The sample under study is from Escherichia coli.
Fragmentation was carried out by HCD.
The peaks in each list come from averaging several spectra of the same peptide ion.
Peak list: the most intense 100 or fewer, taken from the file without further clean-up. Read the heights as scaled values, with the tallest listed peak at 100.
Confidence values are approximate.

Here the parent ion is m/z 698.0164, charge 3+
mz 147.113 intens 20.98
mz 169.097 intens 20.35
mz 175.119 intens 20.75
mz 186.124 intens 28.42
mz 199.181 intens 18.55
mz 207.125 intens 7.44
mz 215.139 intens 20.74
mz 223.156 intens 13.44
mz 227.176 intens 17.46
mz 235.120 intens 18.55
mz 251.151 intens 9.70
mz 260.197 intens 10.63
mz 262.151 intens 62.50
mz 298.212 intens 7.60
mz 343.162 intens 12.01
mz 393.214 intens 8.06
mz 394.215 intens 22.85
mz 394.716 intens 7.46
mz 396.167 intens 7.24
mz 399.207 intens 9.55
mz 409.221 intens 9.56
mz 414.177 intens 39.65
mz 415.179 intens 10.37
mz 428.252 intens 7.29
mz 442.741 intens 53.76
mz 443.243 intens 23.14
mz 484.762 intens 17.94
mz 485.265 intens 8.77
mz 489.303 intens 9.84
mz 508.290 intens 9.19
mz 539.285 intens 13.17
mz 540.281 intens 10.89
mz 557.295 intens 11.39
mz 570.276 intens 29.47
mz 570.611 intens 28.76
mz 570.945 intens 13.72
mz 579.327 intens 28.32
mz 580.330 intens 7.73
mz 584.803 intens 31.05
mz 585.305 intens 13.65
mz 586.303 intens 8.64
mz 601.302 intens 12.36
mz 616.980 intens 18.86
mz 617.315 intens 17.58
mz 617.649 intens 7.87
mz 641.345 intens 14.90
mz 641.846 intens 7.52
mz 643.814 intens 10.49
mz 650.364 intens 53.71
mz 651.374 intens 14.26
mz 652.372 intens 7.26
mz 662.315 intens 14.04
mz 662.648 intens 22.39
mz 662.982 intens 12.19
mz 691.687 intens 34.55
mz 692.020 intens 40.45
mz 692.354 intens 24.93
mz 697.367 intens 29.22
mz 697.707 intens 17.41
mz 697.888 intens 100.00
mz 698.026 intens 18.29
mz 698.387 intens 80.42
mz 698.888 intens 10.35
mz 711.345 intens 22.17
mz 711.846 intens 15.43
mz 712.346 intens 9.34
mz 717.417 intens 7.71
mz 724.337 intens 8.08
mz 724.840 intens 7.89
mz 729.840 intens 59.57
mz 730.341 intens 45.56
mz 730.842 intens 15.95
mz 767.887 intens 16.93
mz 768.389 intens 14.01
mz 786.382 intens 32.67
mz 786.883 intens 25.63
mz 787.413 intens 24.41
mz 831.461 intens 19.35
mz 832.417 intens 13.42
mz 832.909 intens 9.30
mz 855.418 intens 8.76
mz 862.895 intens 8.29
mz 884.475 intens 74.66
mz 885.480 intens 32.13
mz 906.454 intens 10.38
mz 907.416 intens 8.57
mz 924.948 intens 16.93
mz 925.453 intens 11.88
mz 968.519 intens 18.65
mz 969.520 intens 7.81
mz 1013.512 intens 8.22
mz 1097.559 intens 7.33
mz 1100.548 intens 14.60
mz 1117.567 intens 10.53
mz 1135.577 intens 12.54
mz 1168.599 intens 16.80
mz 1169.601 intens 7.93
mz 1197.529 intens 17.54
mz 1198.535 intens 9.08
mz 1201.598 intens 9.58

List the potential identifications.
ELK[+58.0055]ELGYTSEPHAAVAYR
How sure: 99%

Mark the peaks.
884.475 y8 | 442.741 y8++ | 650.364 y6 | 885.480 y8 13C | 579.327 y5 | 443.243 y8++ 13C | 394.215 y7++ | 711.345 y13++ | 175.119 y1 | 215.139 a2 | 698.026 parent+++ | 617.315 y16+++ | 767.887 y14++ | 711.846 y13++ 13C | 1100.548 y10 | 651.374 y6 13C | 768.389 y14++ 13C | 832.417 y15++ | 601.302 y11++ | 415.179 int. TSEP | 1201.598 y11 | 409.221 y3 | 712.346 y13++ 13C2 | 832.909 y15++ 13C | 508.290 y4 | 1013.512 y9 | 617.649 y16+++ 13C | 580.330 y5 13C | 394.716 y7++ 13C | 652.372 y6 13C2